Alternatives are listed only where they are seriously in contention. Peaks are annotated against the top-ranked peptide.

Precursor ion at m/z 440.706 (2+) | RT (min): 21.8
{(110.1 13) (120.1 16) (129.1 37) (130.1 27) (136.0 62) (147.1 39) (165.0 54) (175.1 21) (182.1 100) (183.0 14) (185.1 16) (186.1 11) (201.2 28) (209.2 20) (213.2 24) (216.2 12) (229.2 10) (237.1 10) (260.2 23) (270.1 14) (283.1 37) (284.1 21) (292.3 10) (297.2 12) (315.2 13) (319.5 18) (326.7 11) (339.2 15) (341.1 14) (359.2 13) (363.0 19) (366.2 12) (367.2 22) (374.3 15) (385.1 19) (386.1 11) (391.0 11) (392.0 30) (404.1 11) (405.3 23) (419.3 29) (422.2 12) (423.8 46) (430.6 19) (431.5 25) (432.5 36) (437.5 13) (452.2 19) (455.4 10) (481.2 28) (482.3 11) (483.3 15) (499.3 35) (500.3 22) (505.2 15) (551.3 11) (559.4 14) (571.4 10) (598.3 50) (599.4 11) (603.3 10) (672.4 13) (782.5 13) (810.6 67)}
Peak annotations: 182.1 = y1, 283.1 = y2, 213.2 = b2, 284.1 = b3, 385.1 = b4, 499.3 = b5, 598.3 = b6, 367.2 = b4-H2O, 481.2 = b5-H2O, 185.1 = a2, 136.0 = immonium Y, 482.3 = b5-H2O isotope, 599.4 = b6 isotope
Top candidate: DPATNVTY
Reliability: high
Other contenders: none
Formula: C38H57N9O15
Calculated mass: 879.3974 Da
Bond coverage: 6 of 7
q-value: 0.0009
Protein: Peptidase domain protein (Ccel_2583, B8I6R9)
Position in protein: 388-395
Neutral mass: 879.397 Da
Peptide ends: one end was not made by the enzyme
Order taken from the database: D1-P2

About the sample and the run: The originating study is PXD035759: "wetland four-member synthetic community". Cell pellets lysed in SDS/DTT buffer at 60 °C, TCA/acetone precipitation, filter-aided sample preparation with Trypsin/LysC digestion; 2D-LC-MS/MS, label-free, on an Orbitrap instrument. The enzyme used for digestion was trypsin. MS/MS on LTQ Orbitrap Elite, fragmentation by HCD. Fragment tolerance: 0.5 m/z.